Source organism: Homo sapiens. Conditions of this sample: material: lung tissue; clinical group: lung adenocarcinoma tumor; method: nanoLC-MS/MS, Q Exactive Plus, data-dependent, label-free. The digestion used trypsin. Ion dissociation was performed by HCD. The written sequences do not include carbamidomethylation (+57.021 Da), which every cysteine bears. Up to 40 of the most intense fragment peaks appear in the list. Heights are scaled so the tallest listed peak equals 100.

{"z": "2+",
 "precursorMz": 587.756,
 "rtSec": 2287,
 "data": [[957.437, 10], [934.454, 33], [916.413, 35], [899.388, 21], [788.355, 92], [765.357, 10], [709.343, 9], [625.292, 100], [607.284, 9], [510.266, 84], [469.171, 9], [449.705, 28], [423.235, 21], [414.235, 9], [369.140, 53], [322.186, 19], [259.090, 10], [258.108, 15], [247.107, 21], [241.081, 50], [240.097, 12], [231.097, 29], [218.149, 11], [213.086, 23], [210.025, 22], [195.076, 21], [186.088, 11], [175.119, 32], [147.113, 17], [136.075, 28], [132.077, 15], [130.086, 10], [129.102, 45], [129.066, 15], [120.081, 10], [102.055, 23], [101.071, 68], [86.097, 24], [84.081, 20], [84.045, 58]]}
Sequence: EEQYN[Deamidated]STFR
Match probability: 99%
Mods: deamidation on N5
Elemental formula: C50H71N13O20
Calculated mass: 1173.4938 Da
Species: Homo sapiens
Residues whose order the peaks leave open: none
Explained peaks: 175.119: y(1), 322.186: y(2), 423.235: y(3), 510.266: y(4), 625.292: y(5), 788.355: y(6), 916.413: y(7), 259.090: b(2), 607.284: y(5)-H2O, 899.388: y(7)-NH3, 449.705: y(7)-H2O 2+, 241.081: b(2)-H2O, 369.140: b(3)-H2O, 102.055: a(1), 231.097: a(2), 240.097: int(EQ-H2O), 258.108: int(EQ), 84.045: imm E-H2O, 101.071: imm Q, 120.081: imm F, 136.075: imm Y